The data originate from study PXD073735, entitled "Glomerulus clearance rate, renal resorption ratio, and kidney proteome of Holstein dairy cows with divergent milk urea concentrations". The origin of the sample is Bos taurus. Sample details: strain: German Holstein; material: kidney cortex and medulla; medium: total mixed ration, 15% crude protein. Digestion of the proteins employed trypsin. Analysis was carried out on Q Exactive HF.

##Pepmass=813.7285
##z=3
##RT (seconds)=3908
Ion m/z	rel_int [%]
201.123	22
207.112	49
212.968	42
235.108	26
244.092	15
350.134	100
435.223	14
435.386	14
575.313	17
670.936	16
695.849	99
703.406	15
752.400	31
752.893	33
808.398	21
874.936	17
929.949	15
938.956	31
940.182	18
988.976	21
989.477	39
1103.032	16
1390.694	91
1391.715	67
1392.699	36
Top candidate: YADLTEDQLPSC(+71.04)ESLKDTIAR
Reliability: 90%
Modifications: propionamide on C12 | Formula: C103H167N27O39S | Mass error: +0.1 ppm | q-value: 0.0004 | Measured neutral mass: 2438.164 Da | Residues the ladder does not order: Y1-A2, T5-Q8, P10-L15, D17-R21
Explained peaks: y5 = 575.313, y6 = 703.406, y12 = 1390.694, y12 2+ = 695.849, y13 2+ = 752.400, y17 2+ = 988.976, y19 2+ = 1103.032, b2 = 235.108, b3 = 350.134, y16-NH3 2+ = 929.949, a2 = 207.112, int SL = 201.123, int DQ = 244.092, y17 2+ isotope = 989.477